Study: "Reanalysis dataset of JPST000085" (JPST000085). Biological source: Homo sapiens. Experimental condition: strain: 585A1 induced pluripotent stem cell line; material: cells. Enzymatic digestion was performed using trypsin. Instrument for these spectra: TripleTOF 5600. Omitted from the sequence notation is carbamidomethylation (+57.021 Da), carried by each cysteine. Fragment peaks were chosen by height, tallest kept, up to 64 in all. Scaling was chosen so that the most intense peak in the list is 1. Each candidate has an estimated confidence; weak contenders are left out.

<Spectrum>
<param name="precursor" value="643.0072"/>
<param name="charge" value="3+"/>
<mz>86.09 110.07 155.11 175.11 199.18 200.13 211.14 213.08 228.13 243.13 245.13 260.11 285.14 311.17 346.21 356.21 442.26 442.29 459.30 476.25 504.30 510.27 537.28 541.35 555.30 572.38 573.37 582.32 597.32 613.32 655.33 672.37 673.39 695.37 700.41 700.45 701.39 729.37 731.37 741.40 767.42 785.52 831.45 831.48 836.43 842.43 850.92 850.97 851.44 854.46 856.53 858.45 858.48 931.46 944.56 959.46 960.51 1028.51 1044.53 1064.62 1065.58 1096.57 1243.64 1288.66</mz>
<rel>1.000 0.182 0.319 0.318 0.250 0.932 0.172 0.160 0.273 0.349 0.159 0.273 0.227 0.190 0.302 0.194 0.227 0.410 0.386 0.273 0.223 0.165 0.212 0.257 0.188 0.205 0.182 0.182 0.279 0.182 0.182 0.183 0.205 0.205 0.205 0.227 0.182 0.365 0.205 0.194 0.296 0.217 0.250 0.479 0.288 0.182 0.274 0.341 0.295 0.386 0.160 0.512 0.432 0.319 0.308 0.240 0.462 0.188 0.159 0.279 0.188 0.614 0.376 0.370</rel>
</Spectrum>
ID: NILETLFHTWMVPAVR, probability 90%
Modifications: none
Formula: C90H139N23O22S
Theoretical neutral mass: 1926.0186 Da
Error: -9.7 ppm
Explained intensity: 18%
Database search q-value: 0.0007
Protein match: Xylosyl- and glucuronyltransferase LARGE2 (LARGE2, Q8N3Y3)
Residues: 139-154
Neutral mass: 1926.000 Da
Residues whose order the peaks leave open: N1-I2, L3-L6, H8-M11, V12-R16
Peaks accounted for: 86.09 -> immonium L/I | 1096.57 -> y9 | 1243.64 -> y10 | 228.13 -> b2 | 476.25 -> b8-NH3 2+ | 541.35 -> y5 | 831.45 -> b7 | 613.32 -> y10-H2O 2+ | 110.07 -> immonium H